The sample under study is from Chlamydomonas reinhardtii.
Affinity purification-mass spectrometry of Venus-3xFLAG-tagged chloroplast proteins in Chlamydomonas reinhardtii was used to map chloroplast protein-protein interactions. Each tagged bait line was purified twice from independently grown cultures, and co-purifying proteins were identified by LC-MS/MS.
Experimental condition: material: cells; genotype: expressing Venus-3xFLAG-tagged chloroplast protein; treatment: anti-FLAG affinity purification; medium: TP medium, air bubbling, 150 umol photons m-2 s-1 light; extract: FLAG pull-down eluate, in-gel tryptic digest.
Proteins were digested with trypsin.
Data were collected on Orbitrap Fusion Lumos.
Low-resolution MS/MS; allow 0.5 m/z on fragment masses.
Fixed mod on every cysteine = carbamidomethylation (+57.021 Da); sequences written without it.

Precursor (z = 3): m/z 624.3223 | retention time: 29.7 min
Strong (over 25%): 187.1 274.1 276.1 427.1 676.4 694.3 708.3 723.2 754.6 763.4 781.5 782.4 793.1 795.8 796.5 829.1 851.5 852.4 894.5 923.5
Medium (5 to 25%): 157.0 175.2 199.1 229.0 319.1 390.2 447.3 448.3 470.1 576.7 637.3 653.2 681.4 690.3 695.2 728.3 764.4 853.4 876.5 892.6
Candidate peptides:
  KDWYDIKAPTMFTVR | 90%
Elemental formula: C87H131N21O23S; Theoretical neutral mass: 1869.9447 Da; Precursor mass error: +0.2 ppm; Share of listed intensity explained: 23%; Bond coverage: 7 of 14; Measured neutral mass: 1869.945 Da; Order taken from the database: K1-Y4, I6-A8, M11-T13
Interpreted peaks:
m/z 175.2: y1
m/z 274.1: y2
m/z 653.2: y5
m/z 754.6: y6
m/z 851.5: y7
m/z 427.1: y11³⁺
m/z 708.3: b5
m/z 690.3: b5-H2O
m/z 852.4: y7 13C